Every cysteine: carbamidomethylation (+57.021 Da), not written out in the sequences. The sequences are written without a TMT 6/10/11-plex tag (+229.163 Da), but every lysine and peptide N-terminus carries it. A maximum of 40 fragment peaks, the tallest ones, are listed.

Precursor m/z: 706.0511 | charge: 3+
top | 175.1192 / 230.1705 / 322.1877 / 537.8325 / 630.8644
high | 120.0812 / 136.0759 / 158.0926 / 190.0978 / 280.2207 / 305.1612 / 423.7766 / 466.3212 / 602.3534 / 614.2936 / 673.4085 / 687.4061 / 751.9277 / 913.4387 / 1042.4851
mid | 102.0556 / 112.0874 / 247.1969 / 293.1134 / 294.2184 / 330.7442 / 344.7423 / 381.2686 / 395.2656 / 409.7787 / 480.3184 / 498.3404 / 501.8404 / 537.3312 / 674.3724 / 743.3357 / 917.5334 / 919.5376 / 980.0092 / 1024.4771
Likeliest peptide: KTTGLDEGLEYEFR (99%)
Modified residues: only the fixed ones | Elemental formula: C89[13C]8H152N20[15N]2O30 | Mass error: +2.9 ppm | Protein's organism: Mus musculus | Neutral mass: 2115.131 Da | Peptide ends: one end was not made by the enzyme | Order taken from the database: Y11-E12
Identified fragments: 322.1877: y2 | 537.8325: b6++ | 230.1705: whole tag | 630.8644: b8++ | 175.1192: y1 | 751.9277: b10++ | 120.0812: Imm-F | 136.0759: Imm-Y | 687.4061: b9++ | 1042.4851: y8 | 423.7766: b4++ | 614.2936: y4 | 158.0926: y1-NH3 | 913.4387: y7 | 602.3534: b7++ | 305.1612: y2-NH3 | 480.3184: b5++ | 395.2656: b3++ | 102.0556: Imm-E | 293.1134: internal-EY | 1024.4771: y8-H2O | 344.7423: b2++ | 294.2184: b1++ | 743.3357: y5 | 112.0874: Imm-R-NH3

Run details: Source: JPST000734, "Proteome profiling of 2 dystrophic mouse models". The sample originates from Mus musculus. Sample conditions: strain: C57BL/6 background; material: tibialis anterior muscle; health: mixed: healthy and Duchenne muscular dystrophy models; multiplexed genotypes: wild type, mdx, mdx52 (3 mice each); fraction: IEF fraction 48. Enzymatic digestion was performed using trypsin. Data were collected with HCD fragmentation on Q Exactive.